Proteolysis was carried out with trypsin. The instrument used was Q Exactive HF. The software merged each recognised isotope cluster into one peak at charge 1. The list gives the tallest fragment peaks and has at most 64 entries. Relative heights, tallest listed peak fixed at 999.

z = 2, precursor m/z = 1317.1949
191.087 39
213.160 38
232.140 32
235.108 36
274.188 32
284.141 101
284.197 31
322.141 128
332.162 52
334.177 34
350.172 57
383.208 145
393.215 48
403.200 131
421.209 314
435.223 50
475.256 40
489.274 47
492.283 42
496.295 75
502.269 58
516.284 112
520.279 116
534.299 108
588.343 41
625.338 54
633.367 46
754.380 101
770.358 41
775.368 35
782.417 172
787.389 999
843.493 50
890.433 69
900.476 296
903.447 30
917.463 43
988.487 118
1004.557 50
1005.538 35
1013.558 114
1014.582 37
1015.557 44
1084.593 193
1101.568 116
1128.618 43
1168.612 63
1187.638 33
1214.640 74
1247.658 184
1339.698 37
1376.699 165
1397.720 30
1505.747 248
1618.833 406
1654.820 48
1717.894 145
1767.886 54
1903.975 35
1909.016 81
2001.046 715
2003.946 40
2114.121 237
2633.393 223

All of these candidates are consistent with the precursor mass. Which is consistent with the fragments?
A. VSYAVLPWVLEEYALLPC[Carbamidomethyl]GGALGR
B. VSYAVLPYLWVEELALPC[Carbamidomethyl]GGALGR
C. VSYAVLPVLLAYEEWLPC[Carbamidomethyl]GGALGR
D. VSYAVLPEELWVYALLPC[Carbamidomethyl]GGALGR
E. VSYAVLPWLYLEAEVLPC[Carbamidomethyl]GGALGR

Choice A (VSYAVLPWVLEEYALLPC[Carbamidomethyl]GGALGR).

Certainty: high
Marked peaks: 213.16 int VL, 232.14 y2, 235.11 int YA, 284.14 int PW, 284.20 int AVL, 322.14 int SYA, 332.16 b3-H2O, 334.18 int YAV, 350.17 b3, 383.21 int PWV, 393.22 a4, 403.20 b4-H2O, 421.21 b4, 492.28 a5, 496.30 int VLPW, 502.27 b5-H2O, 520.28 b5, 625.34 int PWVLE, 633.37 b6, 754.38 int PWVLEE, 770.36 y8-NH3, 787.39 y8, 900.48 y9, 1013.56 y10, 1015.56 b9, 1084.59 y11, 1247.66 y12, 1376.70 y13, 1505.75 y14, 1618.83 y15, 1717.89 y16, 1903.98 y17, 2001.05 y18, 2114.12 y19, 2633.39 precursor